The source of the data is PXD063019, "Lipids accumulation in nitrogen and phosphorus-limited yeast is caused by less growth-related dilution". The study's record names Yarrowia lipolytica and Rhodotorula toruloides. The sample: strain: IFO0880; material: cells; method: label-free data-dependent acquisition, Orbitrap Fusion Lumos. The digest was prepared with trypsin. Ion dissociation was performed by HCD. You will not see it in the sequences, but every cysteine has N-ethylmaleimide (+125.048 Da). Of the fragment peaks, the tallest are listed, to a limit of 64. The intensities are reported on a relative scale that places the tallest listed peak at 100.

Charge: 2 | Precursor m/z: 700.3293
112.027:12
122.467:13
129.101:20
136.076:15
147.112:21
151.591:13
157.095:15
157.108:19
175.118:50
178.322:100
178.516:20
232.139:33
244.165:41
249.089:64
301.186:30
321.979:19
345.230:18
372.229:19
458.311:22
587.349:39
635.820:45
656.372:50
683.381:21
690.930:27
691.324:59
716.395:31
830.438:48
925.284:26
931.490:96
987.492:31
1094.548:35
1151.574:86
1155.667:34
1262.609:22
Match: M(ox)TGYTNEEIIGR 99%
Modifications: oxidation on M1 | Monoisotopic mass: 1398.6449 Da | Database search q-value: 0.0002 | Order taken from the database: M1-T2
Peak labels:
112.027:12 (n/a)
122.467:13 (n/a)
129.101:20 (n/a)
136.076:15 (imm(Y))
147.112:21 (n/a)
151.591:13 (n/a)
157.095:15 (n/a)
157.108:19 (y1-H2O)
175.118:50 (y1)
178.322:100 (n/a)
178.516:20 (n/a)
232.139:33 (y2)
244.165:41 (n/a)
249.089:64 (b2)
301.186:30 (n/a)
321.979:19 (n/a)
345.230:18 (y3)
372.229:19 (n/a)
458.311:22 (y4)
587.349:39 (y5)
635.820:45 (n/a)
656.372:50 (n/a)
683.381:21 (n/a)
690.930:27 (n/a)
691.324:59 (p-H2O^2)
716.395:31 (y6)
830.438:48 (y7)
925.284:26 (n/a)
931.490:96 (y8)
987.492:31 (n/a)
1094.548:35 (y9)
1151.574:86 (y10)
1155.667:34 (n/a)
1262.609:22 (n/a)